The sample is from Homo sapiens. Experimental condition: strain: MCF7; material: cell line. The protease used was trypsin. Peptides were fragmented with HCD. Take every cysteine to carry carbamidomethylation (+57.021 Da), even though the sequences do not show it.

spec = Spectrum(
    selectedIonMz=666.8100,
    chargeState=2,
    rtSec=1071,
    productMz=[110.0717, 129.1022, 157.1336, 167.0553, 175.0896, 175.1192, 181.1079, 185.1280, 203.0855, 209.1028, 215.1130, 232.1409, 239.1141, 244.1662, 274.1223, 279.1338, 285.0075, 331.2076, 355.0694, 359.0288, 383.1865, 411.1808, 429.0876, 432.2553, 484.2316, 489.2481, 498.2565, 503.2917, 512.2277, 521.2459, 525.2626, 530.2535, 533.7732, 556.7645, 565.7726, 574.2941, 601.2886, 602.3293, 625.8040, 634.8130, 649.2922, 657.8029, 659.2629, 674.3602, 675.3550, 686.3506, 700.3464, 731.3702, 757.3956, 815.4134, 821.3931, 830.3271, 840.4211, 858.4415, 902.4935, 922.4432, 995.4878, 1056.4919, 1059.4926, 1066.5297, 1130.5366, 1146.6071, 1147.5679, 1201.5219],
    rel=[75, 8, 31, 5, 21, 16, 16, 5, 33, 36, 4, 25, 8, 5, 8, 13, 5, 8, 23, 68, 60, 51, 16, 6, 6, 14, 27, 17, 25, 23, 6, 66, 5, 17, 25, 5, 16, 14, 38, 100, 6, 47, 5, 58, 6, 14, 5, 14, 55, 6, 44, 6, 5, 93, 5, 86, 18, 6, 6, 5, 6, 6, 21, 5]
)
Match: MAAHTM[+15.9949]GNATVGR (confidence 0.99)
Modified residues: oxidation on M6
Precursor mass error: -1.5 ppm
Share of listed intensity explained: 74%
Backbone bonds with an ion: 11 of 12
Protein match: Lamina-associated polypeptide 2, isoform alpha (TMPO, P42166)
Species: Homo sapiens
Order not fixed by the main ion series: G7-N8
What each peak is: 634.8130 [p-CH4SO^2] | 858.4415 [y9-CH4SO] | 922.4432 [y9] | 110.0717 [imm(H)] | 530.2535 [y10^2] | 383.1865 [a4] | 674.3602 [y7] | 757.3956 [y8-CH4SO] | 411.1808 [b4] | 657.8029 [p-H2O^2] | 821.3931 [y8] | 209.1028 [int(AH)] | 203.0855 [b2] | 498.2565 [y10-CH4SO^2] | 512.2277 [b5] | 232.1409 [y2] | 565.7726 [y11^2] | 521.2459 [y10-H2O^2] | 175.0896 [a2] | 556.7645 [y11-H2O^2] | 503.2917 [y5] | 175.1192 [y1] | 181.1079 [int(AH-CO)] | 601.2886 [y12^2] | 331.2076 [y3] | 239.1141 [int(HT)] | 274.1223 [b3] | 1059.4926 [y10] | 432.2553 [y4] | 1130.5366 [y11] | 830.3271 [b8] | 484.2316 [a5] | 533.7732 [y11-CH4SO^2] | 659.2629 [b6] | 215.1130 [y2-NH3]